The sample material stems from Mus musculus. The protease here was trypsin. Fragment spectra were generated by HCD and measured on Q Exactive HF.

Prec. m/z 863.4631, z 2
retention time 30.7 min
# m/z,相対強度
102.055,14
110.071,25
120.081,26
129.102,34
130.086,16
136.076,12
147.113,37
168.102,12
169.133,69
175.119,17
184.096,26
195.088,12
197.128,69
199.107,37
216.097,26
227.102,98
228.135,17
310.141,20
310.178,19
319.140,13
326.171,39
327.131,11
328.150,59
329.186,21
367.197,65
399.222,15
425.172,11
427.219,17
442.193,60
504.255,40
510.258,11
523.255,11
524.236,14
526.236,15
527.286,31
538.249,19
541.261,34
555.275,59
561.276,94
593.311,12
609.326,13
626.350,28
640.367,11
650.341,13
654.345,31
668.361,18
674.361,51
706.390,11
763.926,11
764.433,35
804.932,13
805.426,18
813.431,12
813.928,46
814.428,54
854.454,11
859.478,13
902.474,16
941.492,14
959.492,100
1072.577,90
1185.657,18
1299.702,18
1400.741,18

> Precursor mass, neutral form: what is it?
Multiplying (m/z − 1.00728) by 2 gives a neutral mass of 1724.912 Da.

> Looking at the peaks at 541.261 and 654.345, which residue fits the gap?
Taking the difference yields 113.084, in agreement with leucine or isoleucine (L/I), residue mass 113.084.

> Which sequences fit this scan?
VPETNILGK(+100.02)IGHGYK [99%]

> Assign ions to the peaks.
147.113	y1
310.178	y2
367.197	y3
504.255	y4
561.276	y5
674.361	y6
902.474	y7
959.492	y8
1072.577	y9
1185.657	y10
1299.702	y11
1400.741	y12
813.928	y14^2+
197.128	b2
326.171	b3
427.219	b4
541.261	b5
654.345	b6
129.102	y1-H2O
130.086	y1-NH3
523.255	b5-H2O
524.236	b5-NH3
169.133	a2
399.222	a4
626.350	a6
854.454	precursor-H2O^2+
195.088	internal-GH
199.107	internal-PE-CO
216.097	internal-TN
227.102	internal-PE
228.135	internal-NI
310.141	internal-PET-H2O
328.150	internal-PET
442.193	internal-PETN
555.275	internal-PETNI
668.361	internal-PETNIL
102.055	imm(E)
110.071	imm(H)
136.076	imm(Y)
814.428	y14^2+ 13C

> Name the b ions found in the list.
b2, b3, b4, b5 and b6.

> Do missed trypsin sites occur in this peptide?
None present.

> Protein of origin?
Short/branched chain specific acyl-CoA dehydrogenase, mitochondrial (Acadsb, Q9DBL1), residues 270 to 284.

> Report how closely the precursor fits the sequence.
The calculated m/z is 863.4621, so the error is +1.1 ppm.